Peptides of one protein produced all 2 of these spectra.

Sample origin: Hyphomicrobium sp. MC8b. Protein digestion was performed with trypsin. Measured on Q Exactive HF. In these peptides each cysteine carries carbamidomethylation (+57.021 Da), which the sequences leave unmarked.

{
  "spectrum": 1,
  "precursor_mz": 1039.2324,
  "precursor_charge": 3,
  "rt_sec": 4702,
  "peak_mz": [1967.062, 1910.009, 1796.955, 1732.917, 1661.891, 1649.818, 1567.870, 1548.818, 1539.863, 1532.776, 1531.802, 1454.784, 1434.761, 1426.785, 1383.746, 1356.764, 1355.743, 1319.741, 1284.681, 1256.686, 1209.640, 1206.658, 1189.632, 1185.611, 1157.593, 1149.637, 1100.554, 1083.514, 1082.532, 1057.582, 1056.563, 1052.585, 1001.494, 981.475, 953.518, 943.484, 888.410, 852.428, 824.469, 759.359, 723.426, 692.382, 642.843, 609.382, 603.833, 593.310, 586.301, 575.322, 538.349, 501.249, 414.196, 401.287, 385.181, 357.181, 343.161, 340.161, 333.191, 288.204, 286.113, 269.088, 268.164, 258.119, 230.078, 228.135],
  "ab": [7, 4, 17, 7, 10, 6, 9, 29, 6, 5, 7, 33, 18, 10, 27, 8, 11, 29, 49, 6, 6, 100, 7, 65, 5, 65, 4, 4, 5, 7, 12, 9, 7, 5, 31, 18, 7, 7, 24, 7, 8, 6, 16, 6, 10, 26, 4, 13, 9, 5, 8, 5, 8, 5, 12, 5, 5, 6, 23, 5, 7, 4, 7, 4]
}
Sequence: AIIESGRTDIEVVAINDLGPVETNAHLLR
Certainty: very strong
Identified fragments: 228.135 internal-IN, 230.078 internal-ND, 268.164 internal-LGP, 288.204 y2, 343.161 internal-IND, 401.287 y3, 414.196 internal-AIND, 538.349 y4, 575.322 y10^2, 593.310 b11^2, 603.833 y11^2, 609.382 y5, 642.843 b12^2, 692.382 b13^2, 723.426 y6, 824.469 y7, 943.484 b9, 953.518 y8, 1052.585 y9, 1056.563 b10, 1149.637 y10, 1185.611 b11, 1189.632 y11-17, 1206.658 y11, 1256.686 a12, 1284.681 b12, 1319.741 y12, 1383.746 b13, 1426.785 a14, 1434.761 y13, 1454.784 b14, 1548.818 y14, 1567.870 b15, 1661.891 y15, 1910.009 b18

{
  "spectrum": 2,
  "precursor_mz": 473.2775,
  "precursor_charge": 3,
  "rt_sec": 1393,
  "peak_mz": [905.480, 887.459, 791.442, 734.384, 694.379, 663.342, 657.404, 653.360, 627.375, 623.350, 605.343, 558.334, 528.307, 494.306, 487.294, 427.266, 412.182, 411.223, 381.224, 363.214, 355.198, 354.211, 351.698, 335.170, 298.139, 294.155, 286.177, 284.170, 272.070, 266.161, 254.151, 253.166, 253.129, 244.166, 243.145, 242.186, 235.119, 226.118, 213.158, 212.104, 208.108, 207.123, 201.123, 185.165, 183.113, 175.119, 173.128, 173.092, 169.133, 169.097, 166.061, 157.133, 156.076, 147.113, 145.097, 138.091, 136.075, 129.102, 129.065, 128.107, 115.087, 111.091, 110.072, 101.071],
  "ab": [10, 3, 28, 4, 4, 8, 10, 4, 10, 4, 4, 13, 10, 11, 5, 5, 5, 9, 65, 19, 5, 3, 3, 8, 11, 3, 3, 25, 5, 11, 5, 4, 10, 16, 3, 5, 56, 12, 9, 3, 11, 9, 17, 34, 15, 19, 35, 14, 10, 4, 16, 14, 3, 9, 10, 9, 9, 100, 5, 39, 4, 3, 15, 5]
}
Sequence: VTAIKNPAELPHK
Certainty: very strong
Identified fragments: 110.072 Imm-H, 129.102 y1-18, 147.113 y1, 173.128 a2, 183.113 b2-18, 201.123 b2, 244.166 a3, 254.151 b3-18, 266.161 y2-18, 284.170 y2, 286.177 internal-TAI, 298.139 internal-PAE, 354.211 b7-17^2, 363.214 y3-18, 381.224 y3, 411.223 internal-PAEL, 412.182 internal-NPAE, 427.266 internal-AIKN, 494.306 y4, 605.343 y5-18, 623.350 y5, 627.375 b6, 694.379 y6, 791.442 y7, 887.459 y8-18, 905.480 y8

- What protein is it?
  Glyceraldehyde-3-phosphate dehydrogenase (SAMN04488557_0847, A0A1I7MZG2, Hyphomicrobium facile).

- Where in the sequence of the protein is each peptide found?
  AIIESGRTDIEVVAINDLGPVETNAHLLR (20-48), VTAIKNPAELPHK (76-88).

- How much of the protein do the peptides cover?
  42 of the 336 residues, or 12%.